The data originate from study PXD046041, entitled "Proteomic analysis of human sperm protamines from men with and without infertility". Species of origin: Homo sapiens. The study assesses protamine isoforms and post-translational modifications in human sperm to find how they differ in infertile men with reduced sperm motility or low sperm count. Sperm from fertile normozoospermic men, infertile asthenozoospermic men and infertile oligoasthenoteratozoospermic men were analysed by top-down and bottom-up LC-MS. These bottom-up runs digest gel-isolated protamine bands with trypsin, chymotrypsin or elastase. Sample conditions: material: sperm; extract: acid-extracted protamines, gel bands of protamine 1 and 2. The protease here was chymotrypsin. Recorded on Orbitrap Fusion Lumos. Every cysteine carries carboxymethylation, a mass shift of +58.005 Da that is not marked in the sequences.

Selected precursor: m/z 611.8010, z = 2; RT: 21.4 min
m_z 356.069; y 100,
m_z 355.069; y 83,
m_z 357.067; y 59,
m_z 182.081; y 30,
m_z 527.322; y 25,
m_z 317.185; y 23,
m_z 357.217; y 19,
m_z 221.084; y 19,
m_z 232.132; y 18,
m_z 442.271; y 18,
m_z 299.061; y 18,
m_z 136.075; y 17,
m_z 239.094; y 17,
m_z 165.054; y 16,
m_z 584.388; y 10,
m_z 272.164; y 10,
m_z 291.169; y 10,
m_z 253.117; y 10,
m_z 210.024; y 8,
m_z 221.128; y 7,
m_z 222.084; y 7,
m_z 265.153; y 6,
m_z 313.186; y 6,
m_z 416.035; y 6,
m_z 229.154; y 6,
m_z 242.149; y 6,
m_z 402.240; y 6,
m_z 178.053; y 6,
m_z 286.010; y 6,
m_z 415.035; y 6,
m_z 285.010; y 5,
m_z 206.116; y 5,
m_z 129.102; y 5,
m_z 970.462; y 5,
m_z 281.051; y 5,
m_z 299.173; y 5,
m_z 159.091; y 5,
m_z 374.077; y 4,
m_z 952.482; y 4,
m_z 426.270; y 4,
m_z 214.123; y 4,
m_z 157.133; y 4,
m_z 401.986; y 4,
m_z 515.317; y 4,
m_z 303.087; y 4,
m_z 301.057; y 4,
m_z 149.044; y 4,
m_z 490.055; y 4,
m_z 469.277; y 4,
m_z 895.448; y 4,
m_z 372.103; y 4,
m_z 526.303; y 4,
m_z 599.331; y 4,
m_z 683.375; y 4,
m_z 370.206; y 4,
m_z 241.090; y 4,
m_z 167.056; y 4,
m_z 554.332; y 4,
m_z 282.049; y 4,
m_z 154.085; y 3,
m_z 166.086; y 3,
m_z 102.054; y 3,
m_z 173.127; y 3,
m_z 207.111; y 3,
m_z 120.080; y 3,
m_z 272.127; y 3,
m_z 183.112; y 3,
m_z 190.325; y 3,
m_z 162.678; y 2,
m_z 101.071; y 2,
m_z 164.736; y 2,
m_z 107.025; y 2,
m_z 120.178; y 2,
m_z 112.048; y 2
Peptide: AIGALQEASEAY - 0.90
Theoretical neutral mass: 1221.5877 Da; Bond coverage: 7 of 11; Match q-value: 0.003; Neutral mass: 1221.587 Da
Peak annotations: immonium Q = 101.071; immonium E = 102.054; immonium Y = 136.075; a2+ = 157.133; y1+ = 182.081; b3+ = 242.149; y2+ = 253.117; b4+ = 313.186; b5+ = 426.270; b6+ = 554.332; b7+ = 683.375